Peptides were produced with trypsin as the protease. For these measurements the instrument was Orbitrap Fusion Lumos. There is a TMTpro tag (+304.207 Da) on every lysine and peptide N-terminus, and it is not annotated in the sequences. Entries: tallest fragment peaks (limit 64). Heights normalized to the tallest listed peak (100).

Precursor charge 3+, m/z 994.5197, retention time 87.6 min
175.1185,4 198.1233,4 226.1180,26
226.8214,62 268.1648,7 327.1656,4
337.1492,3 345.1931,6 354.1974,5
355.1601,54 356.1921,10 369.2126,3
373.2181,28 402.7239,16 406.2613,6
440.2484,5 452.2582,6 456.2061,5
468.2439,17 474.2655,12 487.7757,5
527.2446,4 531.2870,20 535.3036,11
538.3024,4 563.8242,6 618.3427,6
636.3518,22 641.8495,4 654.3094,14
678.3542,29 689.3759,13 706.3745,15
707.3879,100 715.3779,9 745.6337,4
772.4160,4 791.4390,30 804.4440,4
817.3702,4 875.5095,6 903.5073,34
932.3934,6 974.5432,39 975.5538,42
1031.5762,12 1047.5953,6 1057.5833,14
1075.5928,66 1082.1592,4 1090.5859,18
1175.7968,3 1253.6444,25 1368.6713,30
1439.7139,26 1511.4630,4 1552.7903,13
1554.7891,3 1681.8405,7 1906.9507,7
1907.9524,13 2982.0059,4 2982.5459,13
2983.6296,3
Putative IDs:
* TQ(deam)TAPVATPQELADYDAIIFGTPTR (confidence 99%)
Modified residues: deamidation on Q2
Chemical formula: C127[13C]7H210N30[15N]2O44
Precursor mass error: +0.6 ppm
Explained intensity: 79%
Measured neutral mass: 2980.537 Da
Explained peaks:
y1	175.1185
internal PQ-CO	198.1233
internal PQ	226.1180
internal APV	268.1648
internal TPQ	327.1656
internal PQE-H2O	337.1492
internal PQE	355.1601
y3-NH3	356.1921
internal TAPV	369.2126
y3	373.2181
b1	406.2613
internal TPQE	456.2061
internal PQEL	468.2439
y4	474.2655
y5	531.2870
b2	535.3036
b3-H2O	618.3427
b3	636.3518
internal PQELAD	654.3094
y6	678.3542
b4-H2O	689.3759
b4	707.3879
y7	791.4390
b5	804.4440
a6	875.5095
b6	903.5073
b7	974.5432
y9	975.5538
a8	1047.5953
b8-H2O	1057.5833
b8	1075.5928
y10	1090.5859
y11	1253.6444
y12	1368.6713
y13	1439.7139
y14	1552.7903
y15	1681.8405
y17	1906.9507
y17 iso1	1907.9524